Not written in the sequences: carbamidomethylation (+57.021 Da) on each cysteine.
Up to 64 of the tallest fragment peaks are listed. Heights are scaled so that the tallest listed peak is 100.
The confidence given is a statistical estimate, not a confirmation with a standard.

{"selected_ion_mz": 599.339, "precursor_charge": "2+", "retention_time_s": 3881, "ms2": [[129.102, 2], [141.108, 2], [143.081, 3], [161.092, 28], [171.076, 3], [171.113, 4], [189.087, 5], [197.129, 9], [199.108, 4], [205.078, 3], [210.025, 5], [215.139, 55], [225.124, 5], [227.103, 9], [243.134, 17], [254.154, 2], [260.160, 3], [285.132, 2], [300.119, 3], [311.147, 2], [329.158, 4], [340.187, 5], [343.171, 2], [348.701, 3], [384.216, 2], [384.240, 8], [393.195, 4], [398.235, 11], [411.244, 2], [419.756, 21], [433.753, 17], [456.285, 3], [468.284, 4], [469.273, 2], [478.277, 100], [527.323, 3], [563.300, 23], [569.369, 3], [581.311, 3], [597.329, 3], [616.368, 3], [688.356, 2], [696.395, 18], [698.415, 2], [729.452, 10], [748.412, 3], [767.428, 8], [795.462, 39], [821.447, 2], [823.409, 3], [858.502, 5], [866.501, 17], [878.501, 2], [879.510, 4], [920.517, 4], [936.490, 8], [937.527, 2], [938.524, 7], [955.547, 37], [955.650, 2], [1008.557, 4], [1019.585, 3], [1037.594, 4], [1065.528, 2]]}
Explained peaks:
161.092	y2
260.160	y3
616.368	y6
729.452	y7
858.502	y8
955.547	y9
478.277	y9++
243.134	b2
340.187	b3
938.524	b8
1037.594	b9
143.081	y2-H2O
469.273	y9-H2O++
225.124	b2-H2O
821.447	b7-H2O
920.517	b8-H2O
1019.585	b9-H2O
215.139	a2
171.113	internal-VA
199.108	internal-PE-CO
227.103	internal-PE
456.285	internal-KEVV
468.284	internal-PEIK
597.329	internal-PEIKE
696.395	internal-PEIKEV
Assignment: EIPEIKEVVAA
Match confidence: 99%
Monoisotopic mass: 1196.6653 Da
Matched intensity: 58%
Source protein: NifU protein, homolog (cbdbA1730, A0A916NWB4)
Protein positions: 62-72
Neutral mass: 1196.663 Da

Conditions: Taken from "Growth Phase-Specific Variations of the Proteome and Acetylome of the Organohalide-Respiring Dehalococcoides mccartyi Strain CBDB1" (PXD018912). The sample derives from Dehalococcoides mccartyi CBDB1. Sample conditions: strain: CBDB1; material: cells; medium: carbonate-buffered synthetic medium with acetate, hydrogen and 1,2,3-trichlorobenzene. The protease here was trypsin.